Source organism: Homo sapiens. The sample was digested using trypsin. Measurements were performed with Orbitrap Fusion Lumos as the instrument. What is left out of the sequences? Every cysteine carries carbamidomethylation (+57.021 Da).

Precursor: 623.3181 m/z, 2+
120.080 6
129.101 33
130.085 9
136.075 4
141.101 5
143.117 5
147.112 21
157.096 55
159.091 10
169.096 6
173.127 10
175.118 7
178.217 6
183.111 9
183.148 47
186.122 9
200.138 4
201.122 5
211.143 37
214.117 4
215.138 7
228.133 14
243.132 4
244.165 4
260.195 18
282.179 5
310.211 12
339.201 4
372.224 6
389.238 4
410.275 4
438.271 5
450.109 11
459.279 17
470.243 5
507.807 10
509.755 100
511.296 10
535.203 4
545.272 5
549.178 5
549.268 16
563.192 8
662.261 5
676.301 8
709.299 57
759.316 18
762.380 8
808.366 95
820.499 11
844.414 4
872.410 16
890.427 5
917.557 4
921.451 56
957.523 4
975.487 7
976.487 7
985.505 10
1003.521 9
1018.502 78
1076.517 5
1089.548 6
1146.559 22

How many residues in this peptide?
11 residues.

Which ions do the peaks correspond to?
| m/z | ion |
|---|---|
| 147.11 | y1 |
| 260.20 | y2 |
| 389.24 | y3 |
| 549.27 | y4 |
| 709.30 | y5 |
| 808.37 | y6 |
| 921.45 | y7 |
| 1018.50 | y8 |
| 509.76 | y8 2+ |
| 1089.55 | y9 |
| 545.27 | y9 2+ |
| 1146.56 | y10 |
| 157.10 | b2 |
| 228.13 | b3 |
| 438.27 | b5 |
| 130.09 | y1-NH3 |
| 129.10 | a2 |
| 200.14 | a3 |
| 410.28 | a5 |
| 141.10 | int(AP-CO) |
| 169.10 | int(AP) |
| 183.15 | int(PL-CO) |
| 211.14 | int(PL) |
| 215.14 | int(EI-CO) |
| 243.13 | int(EI) |
| 282.18 | int(APL) |
| 310.21 | int(PLV) |
| 339.20 | int(GAPL) |
| 450.11 | int(CCE) |
| 470.24 | int(PLVC) |
| 549.18 | int(VCCE) |
| 563.19 | int(CCEI) |
| 759.32 | int(PLVCCE) |

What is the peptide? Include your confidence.
#1 VGAPLVCCEIK, probability 99%

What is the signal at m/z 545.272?
Identity of m/z 545.272: y9 2+ - the last 9 residues (APLVCCEIK), charge 2+.

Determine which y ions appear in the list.
y1, y2, y3, y4, y5, y6, y7, y8, y9 and y10.

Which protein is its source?
Fatty acid CoA ligase Acsl3 (ACSL3, O95573), residues 497 to 507.